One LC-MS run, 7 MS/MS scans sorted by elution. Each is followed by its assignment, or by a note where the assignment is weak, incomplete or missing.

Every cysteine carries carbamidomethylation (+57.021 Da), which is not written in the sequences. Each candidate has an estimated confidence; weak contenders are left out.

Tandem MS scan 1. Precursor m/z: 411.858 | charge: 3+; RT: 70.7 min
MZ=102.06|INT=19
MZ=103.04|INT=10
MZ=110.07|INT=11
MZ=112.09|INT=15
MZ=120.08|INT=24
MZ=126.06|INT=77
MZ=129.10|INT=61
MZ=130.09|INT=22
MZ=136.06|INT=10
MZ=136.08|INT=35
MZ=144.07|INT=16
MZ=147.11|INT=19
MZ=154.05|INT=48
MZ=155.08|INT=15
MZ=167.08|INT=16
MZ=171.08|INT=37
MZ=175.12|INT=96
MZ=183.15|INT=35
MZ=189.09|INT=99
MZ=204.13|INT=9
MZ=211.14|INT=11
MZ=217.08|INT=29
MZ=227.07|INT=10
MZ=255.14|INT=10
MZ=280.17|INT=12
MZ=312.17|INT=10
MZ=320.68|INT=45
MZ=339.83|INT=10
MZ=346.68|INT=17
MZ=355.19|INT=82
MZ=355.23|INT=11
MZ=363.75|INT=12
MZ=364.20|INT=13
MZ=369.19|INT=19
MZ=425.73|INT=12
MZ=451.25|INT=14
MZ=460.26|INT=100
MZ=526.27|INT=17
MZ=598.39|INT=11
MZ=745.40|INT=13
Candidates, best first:
- SEPIS(+79.97)PPRDR (highly likely)
Mods: phosphorylation on S5 | Protein match: Myocyte-specific enhancer factor 2A (MEF2A, Q02078) | Residues: 404-413 | Order not fixed by the main ion series: S1-E2, P3-S5, P6-D9
Marked peaks: 102.06 is E immonium, 112.09 is R-17 immonium, 175.12 is y1, 183.15 is PI-28 internal, 189.09 is a2, 211.14 is PI internal, 217.08 is b2, 312.17 is y5-17(2+), 320.68 is y5(2+), 339.83 is y8(3+), 355.19 is y6-98(2+), 369.19 is PRD internal, 460.26 is y8-98(2+), 526.27 is y4-17

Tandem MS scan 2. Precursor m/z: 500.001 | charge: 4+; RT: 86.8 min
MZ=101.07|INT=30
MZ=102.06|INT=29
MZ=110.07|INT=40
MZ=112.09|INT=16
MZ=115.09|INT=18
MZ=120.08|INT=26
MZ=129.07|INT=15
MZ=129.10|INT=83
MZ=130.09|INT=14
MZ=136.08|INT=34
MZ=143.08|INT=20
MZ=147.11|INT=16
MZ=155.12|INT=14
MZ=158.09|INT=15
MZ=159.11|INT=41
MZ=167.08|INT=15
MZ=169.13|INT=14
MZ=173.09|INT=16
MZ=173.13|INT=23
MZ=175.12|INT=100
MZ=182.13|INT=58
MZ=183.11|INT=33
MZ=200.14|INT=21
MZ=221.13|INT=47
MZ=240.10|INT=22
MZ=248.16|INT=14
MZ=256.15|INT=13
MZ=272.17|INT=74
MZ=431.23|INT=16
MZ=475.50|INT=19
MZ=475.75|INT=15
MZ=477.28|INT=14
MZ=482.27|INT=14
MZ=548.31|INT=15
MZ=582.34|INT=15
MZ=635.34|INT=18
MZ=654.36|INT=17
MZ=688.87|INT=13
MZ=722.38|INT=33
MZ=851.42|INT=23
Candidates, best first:
- ISVGRLS(+79.97)PQQESSASSKR (about even)
- IS(+79.97)VGRLSPQQESSASSKR (less likely)
Protein match: Zinc finger protein 40 (HIVEP1, P15822) | Residues: 1729-1746
Marked peaks under the best match: 101.07 is Q immonium, 102.06 is E immonium, 112.09 is R-17 immonium, 158.09 is y1-17, 173.13 is a2, 175.12 is y1, 183.11 is b2-18, 475.50 is p-98(4+), 475.75 is p-98(4+)+i, 477.28 is y4, 548.31 is y5, 635.34 is y6, 722.38 is y7, 851.42 is y8

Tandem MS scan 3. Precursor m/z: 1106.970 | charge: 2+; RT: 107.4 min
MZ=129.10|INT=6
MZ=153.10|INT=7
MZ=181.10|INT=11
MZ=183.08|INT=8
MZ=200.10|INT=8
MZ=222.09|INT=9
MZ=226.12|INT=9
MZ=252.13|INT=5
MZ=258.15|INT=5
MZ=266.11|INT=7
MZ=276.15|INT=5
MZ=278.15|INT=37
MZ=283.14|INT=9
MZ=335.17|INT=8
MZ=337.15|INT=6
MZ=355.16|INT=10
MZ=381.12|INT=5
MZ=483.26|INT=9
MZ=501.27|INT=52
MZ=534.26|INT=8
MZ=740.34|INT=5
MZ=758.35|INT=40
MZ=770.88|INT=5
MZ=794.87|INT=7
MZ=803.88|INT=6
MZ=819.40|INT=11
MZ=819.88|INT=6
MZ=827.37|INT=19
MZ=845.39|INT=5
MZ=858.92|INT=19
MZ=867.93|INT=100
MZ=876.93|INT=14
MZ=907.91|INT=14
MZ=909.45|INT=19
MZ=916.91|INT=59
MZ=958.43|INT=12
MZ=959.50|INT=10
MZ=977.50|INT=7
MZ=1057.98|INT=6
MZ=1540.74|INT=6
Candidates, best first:
- AQT(+79.97)PPGPSLSGSKS(+79.97)PCPQEK (about even)
- AQT(+79.97)PPGPSLSGS(+79.97)KSPCPQEK (less likely)
- AQT(+79.97)PPGPSLS(+79.97)GSKSPCPQEK (less likely)
- AQT(+79.97)PPGPS(+79.97)LSGSKSPCPQEK (less likely)
Protein match: Serine/arginine repetitive matrix protein 2 (SRRM2, Q9UQ35) | Residues: 1001-1020
Marked peaks under the best match: 129.10 is y1-18, 183.08 is b2-17, 200.10 is b2, 226.12 is PQ internal, 252.13 is PPG internal, 258.15 is y2-18, 276.15 is y2, 283.14 is b3-98, 337.15 is PQE-18 internal, 355.16 is PQE internal, 381.12 is b3, 483.26 is y4-18, 501.27 is y4, 534.26 is b6-98, 740.34 is y6-18, 758.35 is y6, 770.88 is y15-98(2+), 819.40 is y16-98(2+), 827.37 is y7-98, 867.93 is y17-98(2+), 907.91 is y17-18(2+), 916.91 is y17(2+), 958.43 is y18-98(2+), 1057.98 is p-98(2+), 1540.74 is y15-98

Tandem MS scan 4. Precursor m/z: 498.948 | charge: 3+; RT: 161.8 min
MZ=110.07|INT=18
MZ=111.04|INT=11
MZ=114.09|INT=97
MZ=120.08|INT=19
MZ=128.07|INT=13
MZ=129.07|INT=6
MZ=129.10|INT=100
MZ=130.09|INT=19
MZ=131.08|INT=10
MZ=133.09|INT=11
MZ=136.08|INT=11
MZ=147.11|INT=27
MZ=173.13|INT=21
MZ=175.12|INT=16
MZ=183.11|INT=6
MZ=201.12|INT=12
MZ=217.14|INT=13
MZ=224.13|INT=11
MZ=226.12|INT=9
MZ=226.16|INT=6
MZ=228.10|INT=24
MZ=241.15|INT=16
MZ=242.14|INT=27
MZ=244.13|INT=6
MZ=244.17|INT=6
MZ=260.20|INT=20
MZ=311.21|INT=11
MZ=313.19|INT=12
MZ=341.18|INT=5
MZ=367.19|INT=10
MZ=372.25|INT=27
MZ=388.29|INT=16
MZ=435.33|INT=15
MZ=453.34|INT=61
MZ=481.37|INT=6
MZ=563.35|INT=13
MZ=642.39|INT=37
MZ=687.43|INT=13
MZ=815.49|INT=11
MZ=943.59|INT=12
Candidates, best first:
- ISAS(+79.97)LKQALDKLK (almost certain)
Mods: phosphorylation on S4 | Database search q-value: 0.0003 | Protein match: Cysteine and histidine-rich domain-containing protein 1 (CHORDC1, Q9UHD1) | Residues: 122-134 | Order not fixed by the main ion series: I1-S2, A3-L5, A8-D10
Marked peaks: 129.10 is y1-18, 130.09 is y1-17, 147.11 is y1, 173.13 is a2, 183.11 is b2-18, 201.12 is b2, 244.17 is a3, 260.20 is y2, 313.19 is QAL internal, 341.18 is b4-98, 388.29 is y3, 563.35 is y10-98(2+), 642.39 is y12-98(2+), 687.43 is y6, 815.49 is y7, 943.59 is y8

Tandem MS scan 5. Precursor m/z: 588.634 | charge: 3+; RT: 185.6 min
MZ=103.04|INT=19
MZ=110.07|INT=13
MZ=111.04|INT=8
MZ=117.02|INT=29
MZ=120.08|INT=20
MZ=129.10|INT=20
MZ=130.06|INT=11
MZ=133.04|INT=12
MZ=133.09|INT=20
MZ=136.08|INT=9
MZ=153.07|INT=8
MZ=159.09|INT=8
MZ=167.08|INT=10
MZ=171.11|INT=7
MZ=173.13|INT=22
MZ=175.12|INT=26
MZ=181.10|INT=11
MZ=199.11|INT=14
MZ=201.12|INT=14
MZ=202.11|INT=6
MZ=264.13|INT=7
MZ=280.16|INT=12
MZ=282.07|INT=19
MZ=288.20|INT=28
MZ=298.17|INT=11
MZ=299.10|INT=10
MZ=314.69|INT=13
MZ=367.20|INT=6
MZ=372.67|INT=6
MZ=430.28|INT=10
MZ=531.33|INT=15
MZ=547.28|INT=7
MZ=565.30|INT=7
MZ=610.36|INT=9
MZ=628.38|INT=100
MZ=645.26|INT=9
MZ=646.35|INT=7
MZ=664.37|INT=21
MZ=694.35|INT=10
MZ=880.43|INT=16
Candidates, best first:
- TVS(+79.97)PPTVCTIPTVVGR (highly likely)
- TVSPPT(+79.97)VCTIPTVVGR (less likely)
Mods: phosphorylation on S3 | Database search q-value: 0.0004 | Protein match: Poly(A) polymerase gamma (PAPOLG, Q9BWT3) | Residues: 597-612 | Order not fixed by the main ion series: T1-V2, S3-I10, V13-G15
Marked peaks under the best match: 133.04 is C(cam) immonium, 171.11 is PT-28 internal, 173.13 is a2, 175.12 is y1, 181.10 is PT-18 internal, 199.11 is PT internal, 201.12 is b2, 314.69 is y6(2+), 367.20 is b4-98, 430.28 is y4, 531.33 is y5, 565.30 is b6-98, 610.36 is y6-18, 628.38 is y6, 645.26 is b6-18, 664.37 is b7-98

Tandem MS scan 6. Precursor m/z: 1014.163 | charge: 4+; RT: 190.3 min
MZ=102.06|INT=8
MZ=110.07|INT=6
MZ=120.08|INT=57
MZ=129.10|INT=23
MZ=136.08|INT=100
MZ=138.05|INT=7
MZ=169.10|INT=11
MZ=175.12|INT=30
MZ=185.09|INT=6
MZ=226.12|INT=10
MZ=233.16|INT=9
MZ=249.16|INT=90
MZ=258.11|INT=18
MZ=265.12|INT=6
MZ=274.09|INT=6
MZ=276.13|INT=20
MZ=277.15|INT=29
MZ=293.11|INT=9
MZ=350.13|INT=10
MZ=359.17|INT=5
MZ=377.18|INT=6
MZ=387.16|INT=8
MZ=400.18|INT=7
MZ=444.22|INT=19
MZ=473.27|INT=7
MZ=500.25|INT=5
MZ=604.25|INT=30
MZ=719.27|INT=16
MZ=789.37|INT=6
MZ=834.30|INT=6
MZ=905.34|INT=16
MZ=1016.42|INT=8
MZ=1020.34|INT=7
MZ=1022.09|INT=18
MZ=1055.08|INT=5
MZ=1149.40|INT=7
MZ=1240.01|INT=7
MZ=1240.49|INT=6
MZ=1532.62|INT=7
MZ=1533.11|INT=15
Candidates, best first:
- LYEGAFLPS(+79.97)SQWPRPKPDGEDTS(+79.97)GEEDADDCPGDR (less likely)
- LYEGAFLPS(+79.97)S(+79.97)QWPRPKPDGEDTSGEEDADDCPGDR (less likely)
- LYEGAFLPSS(+79.97)QWPRPKPDGEDTS(+79.97)GEEDADDCPGDR (less likely)
- LYEGAFLPS(+79.97)SQWPRPKPDGEDT(+79.97)SGEEDADDCPGDR (less likely)
Marked peaks under the best match: 102.06 is E immonium, 120.08 is F immonium, 136.08 is Y immonium, 175.12 is y1, 249.16 is a2, 258.11 is EGA internal, 265.12 is YE-28 internal, 276.13 is GAF internal, 277.15 is b2, 293.11 is YE internal, 350.13 is YEG internal, 444.22 is y4, 604.25 is y5, 719.27 is y6, 834.30 is y7, 905.34 is y8, 1055.08 is y27(3+), 1149.40 is y10, 1240.49 is y22-18(2+), 1533.11 is y27-98(2+)

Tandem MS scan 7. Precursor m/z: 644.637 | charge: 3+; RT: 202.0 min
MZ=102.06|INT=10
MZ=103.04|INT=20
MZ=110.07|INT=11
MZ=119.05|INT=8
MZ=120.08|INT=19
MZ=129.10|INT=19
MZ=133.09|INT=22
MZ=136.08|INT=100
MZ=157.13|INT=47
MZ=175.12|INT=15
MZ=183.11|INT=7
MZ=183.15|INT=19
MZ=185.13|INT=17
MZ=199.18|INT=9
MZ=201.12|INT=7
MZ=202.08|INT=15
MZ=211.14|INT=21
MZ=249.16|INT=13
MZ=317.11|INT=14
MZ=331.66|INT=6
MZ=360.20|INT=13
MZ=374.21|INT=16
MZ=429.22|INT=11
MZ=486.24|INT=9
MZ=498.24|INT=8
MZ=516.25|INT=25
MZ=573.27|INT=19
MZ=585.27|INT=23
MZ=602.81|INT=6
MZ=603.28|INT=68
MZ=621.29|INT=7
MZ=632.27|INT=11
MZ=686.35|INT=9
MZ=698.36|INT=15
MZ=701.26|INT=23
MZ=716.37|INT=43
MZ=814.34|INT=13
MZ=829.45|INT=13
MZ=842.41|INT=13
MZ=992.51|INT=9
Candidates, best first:
- ALNSDMPLYILSSS(+79.97)QGR (highly likely)
- ALNSDMPLYILSS(+79.97)SQGR (less likely)
Mods: phosphorylation on S14 | Protein match: Nonsense-mediated mRNA decay factor SMG8 (SMG8, Q8ND04) | Residues: 882-898 | Order not fixed by the main ion series: A1-L2, N3-M6, P7-L8, Y9-I10, S12-S14, Q15-G16
Marked peaks under the best match: 136.08 is Y immonium, 157.13 is a2, 175.12 is y1, 183.11 is LS-18 internal, 183.15 is PL-28 internal, 185.13 is b2, 201.12 is LS internal, 202.08 is NS internal, 211.14 is PL internal, 317.11 is NSD internal, 360.20 is y3, 374.21 is PLY internal, 429.22 is y4-98, 516.25 is y5-98, 603.28 is y6-98, 632.27 is b6, 701.26 is y6, 716.37 is y7-98, 814.34 is y7, 829.45 is y8-98, 842.41 is b8, 992.51 is y9-98

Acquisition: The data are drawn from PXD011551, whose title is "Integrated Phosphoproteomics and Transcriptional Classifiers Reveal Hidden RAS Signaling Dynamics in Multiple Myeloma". Sample organism: Homo sapiens. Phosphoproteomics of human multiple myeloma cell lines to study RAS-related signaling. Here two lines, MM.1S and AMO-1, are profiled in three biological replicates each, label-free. The sample: health: multiple myeloma; strain: AMO-1; extract: phosphopeptide enrichment (Fe3+-IMAC). Proteins were proteolysed with trypsin. Run on Q Exactive Plus, fragmented with HCD.